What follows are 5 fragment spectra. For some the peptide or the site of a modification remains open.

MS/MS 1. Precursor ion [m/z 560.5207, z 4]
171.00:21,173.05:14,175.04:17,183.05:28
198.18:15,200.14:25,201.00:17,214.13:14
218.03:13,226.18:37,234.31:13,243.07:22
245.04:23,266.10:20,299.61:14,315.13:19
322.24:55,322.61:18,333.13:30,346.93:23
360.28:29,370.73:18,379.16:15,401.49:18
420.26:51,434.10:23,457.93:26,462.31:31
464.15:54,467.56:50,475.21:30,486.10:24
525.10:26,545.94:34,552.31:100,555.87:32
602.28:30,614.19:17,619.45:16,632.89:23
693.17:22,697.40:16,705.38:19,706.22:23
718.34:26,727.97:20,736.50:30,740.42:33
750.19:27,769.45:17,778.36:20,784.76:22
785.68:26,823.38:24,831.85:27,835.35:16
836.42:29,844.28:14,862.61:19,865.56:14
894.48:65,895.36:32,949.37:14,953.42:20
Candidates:
  HKLEYNYNSHNVYIMADK	secure
Elemental formula: C100H147N27O30S | Precursor mass error: +0.4 ppm | Explained intensity: 26% | Cleavage: one end was not made by the enzyme
Matched peaks: b2 at 266.10 | y3-H2O at 315.13 | y3 at 333.13 | b3 at 379.16 | y7 2+ at 420.26 | y4 at 464.15 | b11 3+ at 467.56 | b7 2+ at 475.21 | y9 2+ at 545.94 | y12 2+ at 727.97 | y6 at 740.42 | y13 2+ at 784.76 | b13 2+ at 831.85 | y8 at 953.42

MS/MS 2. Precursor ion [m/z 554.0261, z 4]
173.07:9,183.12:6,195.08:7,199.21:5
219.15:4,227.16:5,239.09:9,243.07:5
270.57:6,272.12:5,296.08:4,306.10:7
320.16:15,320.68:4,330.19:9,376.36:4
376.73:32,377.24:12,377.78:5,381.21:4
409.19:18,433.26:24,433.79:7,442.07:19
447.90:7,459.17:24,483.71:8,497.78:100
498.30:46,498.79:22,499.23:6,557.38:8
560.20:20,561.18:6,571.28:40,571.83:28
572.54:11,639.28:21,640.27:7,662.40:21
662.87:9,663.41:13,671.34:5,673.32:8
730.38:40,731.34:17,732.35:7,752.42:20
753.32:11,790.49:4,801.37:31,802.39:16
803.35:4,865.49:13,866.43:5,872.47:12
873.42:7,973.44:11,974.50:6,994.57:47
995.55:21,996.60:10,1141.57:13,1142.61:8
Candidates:
  RDHMVLLEFVTAAGITHGMD	secure
Elemental formula: C96H153N27O29S2 | Precursor mass error: -0.7 ppm | Explained intensity: 66% | Cleavage: one end was not made by the enzyme
Matched peaks: b4 2+ at 270.57 | b2 at 272.12 | b5 2+ at 320.16 | b6 2+ at 376.73 | a3 at 381.21 | b3 at 409.19 | b7 2+ at 433.26 | y4 at 459.17 | b8 2+ at 497.78 | y5 at 560.20 | y5 isotope at 561.18 | b9 2+ at 571.28 | b5 at 639.28 | b5 isotope at 640.27 | b11-H2O 2+ at 662.40 | b11 2+ at 671.34 | y6 at 673.32 | y7 at 730.38 | b6 at 752.42 | b6 isotope at 753.32 | y8 at 801.37 | y8 isotope at 802.39 | b7 at 865.49 | b7 isotope at 866.43 | y9 at 872.47 | y9 isotope at 873.42 | y10 at 973.44 | y10 isotope at 974.50 | b8 at 994.57 | b8 isotope at 995.55 | b9 at 1141.57 | b9 isotope at 1142.61

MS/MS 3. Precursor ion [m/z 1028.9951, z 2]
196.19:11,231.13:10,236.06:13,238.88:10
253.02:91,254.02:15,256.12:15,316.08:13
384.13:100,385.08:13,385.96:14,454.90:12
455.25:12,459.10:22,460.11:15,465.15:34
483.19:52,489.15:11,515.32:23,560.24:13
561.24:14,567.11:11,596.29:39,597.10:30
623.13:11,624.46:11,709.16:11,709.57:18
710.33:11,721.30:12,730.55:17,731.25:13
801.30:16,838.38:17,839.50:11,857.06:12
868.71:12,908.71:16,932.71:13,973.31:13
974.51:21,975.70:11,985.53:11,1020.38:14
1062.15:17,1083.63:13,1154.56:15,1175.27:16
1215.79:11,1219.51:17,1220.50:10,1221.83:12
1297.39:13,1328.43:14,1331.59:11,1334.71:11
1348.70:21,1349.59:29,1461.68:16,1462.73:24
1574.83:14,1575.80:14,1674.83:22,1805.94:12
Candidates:
  DHMVLLEFVTAAGITHGMD	secure
Elemental formula: C90H141N23O28S2 | Precursor mass error: -0.1 ppm | Explained intensity: 48% | Cleavage: one end was not made by the enzyme
Matched peaks: b2-NH3 at 236.06 | b2 at 253.02 | b3 at 384.13 | b3 isotope at 385.08 | a4 at 455.25 | y4 at 459.10 | b4-H2O at 465.15 | b4 at 483.19 | y5 at 560.24 | b5 at 596.29 | y14 2+ at 731.25 | y8 at 801.30 | b7 at 838.38 | b7 isotope at 839.50 | y10 at 973.31 | b8 at 985.53 | y12 at 1219.51 | y12 isotope at 1220.50 | y13 at 1348.70 | y14 at 1461.68 | y15 at 1574.83 | y15 isotope at 1575.80

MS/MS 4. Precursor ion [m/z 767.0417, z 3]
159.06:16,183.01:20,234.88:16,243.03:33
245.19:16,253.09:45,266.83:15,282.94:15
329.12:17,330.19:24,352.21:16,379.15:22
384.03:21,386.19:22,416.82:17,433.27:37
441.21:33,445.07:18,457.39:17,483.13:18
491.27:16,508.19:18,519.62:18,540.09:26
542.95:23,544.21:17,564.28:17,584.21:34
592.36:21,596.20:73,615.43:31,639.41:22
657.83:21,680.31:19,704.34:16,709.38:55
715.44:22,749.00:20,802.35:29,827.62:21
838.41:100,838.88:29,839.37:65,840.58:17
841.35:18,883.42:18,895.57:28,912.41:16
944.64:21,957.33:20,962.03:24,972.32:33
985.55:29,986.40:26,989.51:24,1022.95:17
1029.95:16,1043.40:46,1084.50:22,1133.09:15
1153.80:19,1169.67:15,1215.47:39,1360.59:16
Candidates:
  DHMVLLEFVTAAGITHGMDEL	secure
Elemental formula: C101H159N25O32S2 | Precursor mass error: +0.4 ppm | Explained intensity: 37% | Cleavage: one end was not made by the enzyme
Matched peaks: b2 at 253.09 | b3 at 384.03 | b4 at 483.13 | b9 2+ at 542.95 | y5 at 564.28 | b10-H2O 2+ at 584.21 | b5 at 596.20 | y13 2+ at 657.83 | b6 at 709.38 | y7 at 802.35 | b7 at 838.41 | y9 at 972.32 | b8 at 985.55 | y10 at 1043.40 | b9 or b20 2+ at 1084.50 | y12 at 1215.47

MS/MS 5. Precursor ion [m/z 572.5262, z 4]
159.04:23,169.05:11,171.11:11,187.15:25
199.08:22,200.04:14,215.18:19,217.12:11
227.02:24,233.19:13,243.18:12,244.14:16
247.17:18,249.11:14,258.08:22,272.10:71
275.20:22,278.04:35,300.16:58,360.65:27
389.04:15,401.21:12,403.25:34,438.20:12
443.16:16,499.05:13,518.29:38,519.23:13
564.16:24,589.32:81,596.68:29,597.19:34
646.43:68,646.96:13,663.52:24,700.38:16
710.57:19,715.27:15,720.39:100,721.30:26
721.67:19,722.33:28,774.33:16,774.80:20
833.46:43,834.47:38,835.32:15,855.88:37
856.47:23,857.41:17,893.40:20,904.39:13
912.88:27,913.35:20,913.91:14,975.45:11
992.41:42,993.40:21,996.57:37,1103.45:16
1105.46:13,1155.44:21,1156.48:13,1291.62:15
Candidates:
  LE(+57.02)YNYNSHNVYIMADKQK	uncertain
  (+57.02)-LEYNYNSHNVYIMADKQK	outside chance
These differ only in where the modification sits.
Matched peaks under the best match: a2 at 272.10 | y2 at 275.20 | b2 at 300.16 | y6 2+ at 360.65 | y3 at 403.25 | y4 at 518.29 | y4 isotope at 519.23 | y5 at 589.32 | b9 2+ at 597.19 | b10 2+ at 646.43 | y16 3+ at 663.52 | y6 at 720.39 | y6 isotope at 721.30 | b5-H2O at 722.33 | y13 2+ at 774.33 | y7 at 833.46 | y14 2+ at 855.88 | y15 2+ at 912.88 | y8 at 996.57 | b10 at 1291.62

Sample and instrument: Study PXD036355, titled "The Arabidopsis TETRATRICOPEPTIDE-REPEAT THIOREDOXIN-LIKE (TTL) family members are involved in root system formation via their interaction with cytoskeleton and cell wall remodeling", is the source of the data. The specimen is from Arabidopsis thaliana. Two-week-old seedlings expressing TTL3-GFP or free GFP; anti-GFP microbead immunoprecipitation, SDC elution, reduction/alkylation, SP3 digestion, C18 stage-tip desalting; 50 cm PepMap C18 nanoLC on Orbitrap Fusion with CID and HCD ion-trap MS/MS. Proteins were proteolysed with trypsin. Recorded on Orbitrap Fusion. The fragment scans are low resolution (about ±0.5 m/z).